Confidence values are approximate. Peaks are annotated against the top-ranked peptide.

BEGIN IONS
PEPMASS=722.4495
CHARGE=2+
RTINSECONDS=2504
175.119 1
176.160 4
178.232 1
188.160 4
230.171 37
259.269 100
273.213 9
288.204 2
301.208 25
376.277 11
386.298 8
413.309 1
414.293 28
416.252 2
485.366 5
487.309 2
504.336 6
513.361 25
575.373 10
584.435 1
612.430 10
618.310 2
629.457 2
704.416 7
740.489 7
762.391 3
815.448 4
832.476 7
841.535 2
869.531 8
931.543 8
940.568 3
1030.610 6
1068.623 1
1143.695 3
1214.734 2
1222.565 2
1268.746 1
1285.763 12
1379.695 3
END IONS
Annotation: 376.277 (y1+ +K[TMT6plex]), 504.336 (y2+ +Q), 575.373 (y3+ +A), 704.416 (y4+ +E), 832.476 (y5+ +Q), 931.543 (y6+ +V), 1030.610 (y7+ +V), 1143.695 (y8+ +I), 301.208 (b1+ +[TMT6plex]-A), 414.293 (b2+ +I), 513.361 (b3+ +V), 612.430 (b4+ +V), 740.489 (b5+ +Q), 869.531 (b6+ +E), 940.568 (b7+ +A), 1068.623 (b8+ +Q), 487.309 (y2-NH3+), 815.448 (y5-NH3+), 273.213 (a1+), 386.298 (a2+), 485.366 (a3+), 584.435 (a4+), 841.535 (a6+), 230.171 (cleaved tag)
Candidate: [TMT6plex]-AIVVQEAQK[TMT6plex] (prob. 0.99)
Mods: a TMT 6/10/11-plex tag on the N-terminus and a TMT 6/10/11-plex tag on K9
Chemical formula: C59[13C]8H116N14[15N]2O18
Cleavages seen: 8 of 8
From protein: Pyruvate dehydrogenase E1 component subunit beta (pdhB, P21882)
Measured neutral mass: 1442.884 Da

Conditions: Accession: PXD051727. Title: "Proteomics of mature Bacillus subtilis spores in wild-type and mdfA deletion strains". Biological source: Bacillus subtilis PY79. Sample details: strain: PY79; material: mature spores; extract: high pH reversed-phase peptide fraction; fraction: 4. Protein digestion was performed with trypsin. Mass spectrometer: Orbitrap Fusion.